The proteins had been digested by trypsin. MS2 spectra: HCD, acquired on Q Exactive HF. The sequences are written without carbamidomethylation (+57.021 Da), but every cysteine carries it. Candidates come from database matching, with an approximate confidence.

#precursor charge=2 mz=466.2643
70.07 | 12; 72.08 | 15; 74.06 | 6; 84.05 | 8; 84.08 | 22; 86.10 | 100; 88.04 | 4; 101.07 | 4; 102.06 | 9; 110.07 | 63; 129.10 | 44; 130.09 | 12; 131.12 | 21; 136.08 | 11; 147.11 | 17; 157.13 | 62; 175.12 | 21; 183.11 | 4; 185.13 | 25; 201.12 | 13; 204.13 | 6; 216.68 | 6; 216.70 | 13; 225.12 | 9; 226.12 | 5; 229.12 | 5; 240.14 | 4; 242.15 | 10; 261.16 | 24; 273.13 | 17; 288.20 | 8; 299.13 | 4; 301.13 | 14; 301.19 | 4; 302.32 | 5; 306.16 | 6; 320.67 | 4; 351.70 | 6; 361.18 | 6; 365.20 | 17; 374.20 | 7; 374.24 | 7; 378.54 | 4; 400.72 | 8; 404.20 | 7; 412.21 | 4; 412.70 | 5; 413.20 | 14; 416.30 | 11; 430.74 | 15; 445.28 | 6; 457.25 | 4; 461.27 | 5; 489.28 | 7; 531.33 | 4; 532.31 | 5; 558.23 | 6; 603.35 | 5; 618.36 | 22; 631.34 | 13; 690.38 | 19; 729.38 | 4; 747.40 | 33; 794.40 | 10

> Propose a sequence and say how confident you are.
  LQSAASINK, probability 0.99

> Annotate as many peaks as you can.
84.05 imm. Q-NH3
84.08 imm. K-NH3
86.10 imm. L/I
101.07 imm. Q
129.10 y1-H2O
130.09 y1-NH3
147.11 y1
225.12 b2-NH3
242.15 b2
261.16 y2
301.19 a3
374.24 y3
400.72 y8-H2O++
461.27 y4
532.31 y5
603.35 y6
690.38 y7

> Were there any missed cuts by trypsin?
No, none.

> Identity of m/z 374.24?
m/z 374.24 is y3: the last 3 residues (INK), charge 1+.

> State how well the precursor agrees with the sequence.
The deviation from the calculated m/z of 466.2640 is +0.6 ppm.

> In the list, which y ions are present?
y1, y2, y3, y4, y5, y6 and y7.